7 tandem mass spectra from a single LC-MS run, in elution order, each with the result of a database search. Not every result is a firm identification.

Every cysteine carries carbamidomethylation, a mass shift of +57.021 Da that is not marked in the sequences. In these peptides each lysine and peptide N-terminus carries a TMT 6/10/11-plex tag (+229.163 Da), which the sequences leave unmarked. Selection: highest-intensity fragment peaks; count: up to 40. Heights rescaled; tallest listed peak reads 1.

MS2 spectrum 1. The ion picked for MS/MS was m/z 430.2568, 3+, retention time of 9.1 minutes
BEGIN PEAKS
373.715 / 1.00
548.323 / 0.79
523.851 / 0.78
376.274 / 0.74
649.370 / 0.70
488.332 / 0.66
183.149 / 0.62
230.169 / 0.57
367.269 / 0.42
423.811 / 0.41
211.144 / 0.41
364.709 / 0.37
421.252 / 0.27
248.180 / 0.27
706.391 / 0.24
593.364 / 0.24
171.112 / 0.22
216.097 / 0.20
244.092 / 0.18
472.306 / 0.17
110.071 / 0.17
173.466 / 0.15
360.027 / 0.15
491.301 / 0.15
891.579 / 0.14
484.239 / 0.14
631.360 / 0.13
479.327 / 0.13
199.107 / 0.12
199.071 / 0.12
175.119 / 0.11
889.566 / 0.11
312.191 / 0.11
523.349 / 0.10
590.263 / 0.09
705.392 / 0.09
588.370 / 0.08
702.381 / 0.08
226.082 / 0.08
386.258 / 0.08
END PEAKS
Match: no reliable match

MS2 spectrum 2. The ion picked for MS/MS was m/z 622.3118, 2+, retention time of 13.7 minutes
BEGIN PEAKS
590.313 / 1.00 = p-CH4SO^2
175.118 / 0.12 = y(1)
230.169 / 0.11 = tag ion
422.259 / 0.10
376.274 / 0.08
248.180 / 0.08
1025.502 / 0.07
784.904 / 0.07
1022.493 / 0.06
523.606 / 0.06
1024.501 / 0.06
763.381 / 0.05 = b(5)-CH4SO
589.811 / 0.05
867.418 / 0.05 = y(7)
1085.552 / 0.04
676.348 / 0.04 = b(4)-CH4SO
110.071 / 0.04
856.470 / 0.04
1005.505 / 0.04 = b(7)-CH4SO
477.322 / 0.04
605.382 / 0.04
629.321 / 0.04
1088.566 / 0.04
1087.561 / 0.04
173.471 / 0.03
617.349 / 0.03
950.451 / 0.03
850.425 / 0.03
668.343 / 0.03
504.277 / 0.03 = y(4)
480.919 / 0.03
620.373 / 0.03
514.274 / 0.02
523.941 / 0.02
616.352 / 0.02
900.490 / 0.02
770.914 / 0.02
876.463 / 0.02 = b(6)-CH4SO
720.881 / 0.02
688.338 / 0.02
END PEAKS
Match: M(+15.99)YAESLER [moderate, 70%]

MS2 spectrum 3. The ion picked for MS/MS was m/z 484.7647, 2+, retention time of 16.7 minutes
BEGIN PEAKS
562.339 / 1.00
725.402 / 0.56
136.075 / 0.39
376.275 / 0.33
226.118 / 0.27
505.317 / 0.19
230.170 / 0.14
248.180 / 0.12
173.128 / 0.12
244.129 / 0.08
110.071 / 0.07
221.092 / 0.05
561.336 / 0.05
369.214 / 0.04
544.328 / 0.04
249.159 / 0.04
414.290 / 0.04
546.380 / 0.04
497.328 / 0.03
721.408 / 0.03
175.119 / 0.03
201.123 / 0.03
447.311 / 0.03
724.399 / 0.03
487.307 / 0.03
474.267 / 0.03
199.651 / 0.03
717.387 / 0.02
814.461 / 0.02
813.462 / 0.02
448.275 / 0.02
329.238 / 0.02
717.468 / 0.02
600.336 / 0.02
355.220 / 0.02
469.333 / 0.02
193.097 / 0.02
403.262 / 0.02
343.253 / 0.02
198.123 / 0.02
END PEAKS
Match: unassigned

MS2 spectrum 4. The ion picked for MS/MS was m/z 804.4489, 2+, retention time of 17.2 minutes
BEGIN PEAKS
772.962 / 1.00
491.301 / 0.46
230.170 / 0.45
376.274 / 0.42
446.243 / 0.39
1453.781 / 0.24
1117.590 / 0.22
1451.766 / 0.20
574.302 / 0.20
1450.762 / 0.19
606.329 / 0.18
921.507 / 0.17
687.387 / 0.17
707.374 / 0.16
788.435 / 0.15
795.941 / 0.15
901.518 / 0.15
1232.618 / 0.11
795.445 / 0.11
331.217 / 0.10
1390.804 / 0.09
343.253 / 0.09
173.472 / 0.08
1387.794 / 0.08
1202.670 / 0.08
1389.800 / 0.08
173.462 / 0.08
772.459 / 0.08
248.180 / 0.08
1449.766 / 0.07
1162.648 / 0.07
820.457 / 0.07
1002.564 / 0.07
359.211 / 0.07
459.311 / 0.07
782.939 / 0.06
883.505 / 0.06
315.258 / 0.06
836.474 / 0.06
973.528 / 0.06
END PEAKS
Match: unidentified

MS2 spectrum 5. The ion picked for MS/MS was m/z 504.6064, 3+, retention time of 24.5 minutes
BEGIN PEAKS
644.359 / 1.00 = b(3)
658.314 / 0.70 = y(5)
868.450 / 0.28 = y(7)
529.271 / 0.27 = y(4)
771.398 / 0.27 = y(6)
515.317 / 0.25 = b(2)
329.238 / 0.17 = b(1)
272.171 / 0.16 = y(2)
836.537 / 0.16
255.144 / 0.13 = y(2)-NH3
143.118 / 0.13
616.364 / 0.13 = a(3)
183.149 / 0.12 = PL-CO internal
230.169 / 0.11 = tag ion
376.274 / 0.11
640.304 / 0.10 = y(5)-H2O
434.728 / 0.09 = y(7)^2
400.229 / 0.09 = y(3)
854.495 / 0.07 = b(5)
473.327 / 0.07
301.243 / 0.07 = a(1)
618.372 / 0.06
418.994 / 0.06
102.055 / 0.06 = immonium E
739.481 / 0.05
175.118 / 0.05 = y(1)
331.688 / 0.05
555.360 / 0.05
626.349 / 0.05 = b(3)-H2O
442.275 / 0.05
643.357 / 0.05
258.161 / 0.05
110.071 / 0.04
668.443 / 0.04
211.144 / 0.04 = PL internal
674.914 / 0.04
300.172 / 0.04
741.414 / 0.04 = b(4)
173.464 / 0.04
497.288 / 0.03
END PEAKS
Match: VWEPLEEQPR [high, 90%]
Precursor error: -0.6 ppm | Explained intensity: 79% | Bond coverage: 9 of 9 | Order not shown by the fragments: none

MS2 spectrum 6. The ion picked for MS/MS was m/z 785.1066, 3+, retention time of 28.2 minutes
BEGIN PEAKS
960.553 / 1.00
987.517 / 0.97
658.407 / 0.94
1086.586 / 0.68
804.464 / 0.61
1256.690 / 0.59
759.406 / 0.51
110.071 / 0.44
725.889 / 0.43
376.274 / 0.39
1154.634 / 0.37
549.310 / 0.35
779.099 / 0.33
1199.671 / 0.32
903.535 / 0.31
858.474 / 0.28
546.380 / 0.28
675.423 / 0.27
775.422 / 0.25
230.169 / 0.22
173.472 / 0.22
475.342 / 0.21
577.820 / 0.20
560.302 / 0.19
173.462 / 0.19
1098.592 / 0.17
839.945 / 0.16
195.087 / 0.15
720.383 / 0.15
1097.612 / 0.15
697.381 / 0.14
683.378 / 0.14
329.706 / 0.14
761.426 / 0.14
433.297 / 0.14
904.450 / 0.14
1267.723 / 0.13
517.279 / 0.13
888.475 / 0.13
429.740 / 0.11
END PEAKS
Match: none found

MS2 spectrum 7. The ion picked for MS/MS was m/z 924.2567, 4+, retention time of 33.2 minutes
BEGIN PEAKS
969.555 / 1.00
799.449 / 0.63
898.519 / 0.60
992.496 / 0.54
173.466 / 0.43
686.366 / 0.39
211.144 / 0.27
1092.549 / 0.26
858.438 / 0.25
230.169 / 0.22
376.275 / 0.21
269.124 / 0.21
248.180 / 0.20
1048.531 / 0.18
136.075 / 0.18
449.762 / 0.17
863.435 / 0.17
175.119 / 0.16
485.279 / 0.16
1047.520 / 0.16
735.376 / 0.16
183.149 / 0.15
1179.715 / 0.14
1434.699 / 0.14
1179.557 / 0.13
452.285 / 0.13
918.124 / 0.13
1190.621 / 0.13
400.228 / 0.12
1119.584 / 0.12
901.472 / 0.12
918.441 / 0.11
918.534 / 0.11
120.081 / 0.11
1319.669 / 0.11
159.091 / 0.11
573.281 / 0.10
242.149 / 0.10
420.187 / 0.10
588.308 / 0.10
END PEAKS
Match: no confident match

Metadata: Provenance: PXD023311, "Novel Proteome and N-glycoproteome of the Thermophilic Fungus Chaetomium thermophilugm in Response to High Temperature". The sample comes from Thermochaetoides thermophila. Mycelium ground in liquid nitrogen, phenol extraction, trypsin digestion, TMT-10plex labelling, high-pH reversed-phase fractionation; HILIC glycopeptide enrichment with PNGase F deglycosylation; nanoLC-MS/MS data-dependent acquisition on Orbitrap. Sample details: strain: CGMCC 3.17990; material: mycelium; medium: CCM medium; time: 3 days growth; temperature: 30, 50 and 55 °C mixed in one TMT set; fraction: 6. The sample was digested using trypsin. These are HCD spectra acquired on Q Exactive Plus.